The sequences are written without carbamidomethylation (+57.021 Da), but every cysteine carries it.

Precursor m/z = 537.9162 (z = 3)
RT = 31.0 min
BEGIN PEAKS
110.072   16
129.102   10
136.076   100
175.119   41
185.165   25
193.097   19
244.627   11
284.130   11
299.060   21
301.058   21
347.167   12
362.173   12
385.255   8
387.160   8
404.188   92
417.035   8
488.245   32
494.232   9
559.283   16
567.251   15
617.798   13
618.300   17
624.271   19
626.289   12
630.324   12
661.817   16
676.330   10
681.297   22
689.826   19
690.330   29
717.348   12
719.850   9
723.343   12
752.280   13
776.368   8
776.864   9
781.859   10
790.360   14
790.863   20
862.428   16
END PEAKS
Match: EHGVASQADSAAPSER
Confidence: fairly high
Close rivals: none
Chemical formula: C64H102N22O27; Monoisotopic mass: 1610.7285 Da; Mass error: -1.1 ppm; Intensity explained: 19%; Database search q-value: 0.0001; From protein: DnaJ homolog subfamily C member 2 (Dnajc2, P54103); Location: 528-543; Measured neutral mass: 1610.727 Da
Annotated peaks: immonium H (110.072) | y1 (175.119) | y4^2 (244.627) | y4 (488.245) | b5 (494.232) | y5 (559.283) | y6 (630.324) | y7 (717.348)

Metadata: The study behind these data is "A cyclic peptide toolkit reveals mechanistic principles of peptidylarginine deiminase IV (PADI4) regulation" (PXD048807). Organism: Mus musculus. Recorded for this sample: strain: E14 mouse embryonic stem cells; material: cell lysate; genotype: stable expression of human PADI4; extract: cyclic peptide pull-down. Proteins were digested with trypsin. Acquired on Q Exactive with HCD.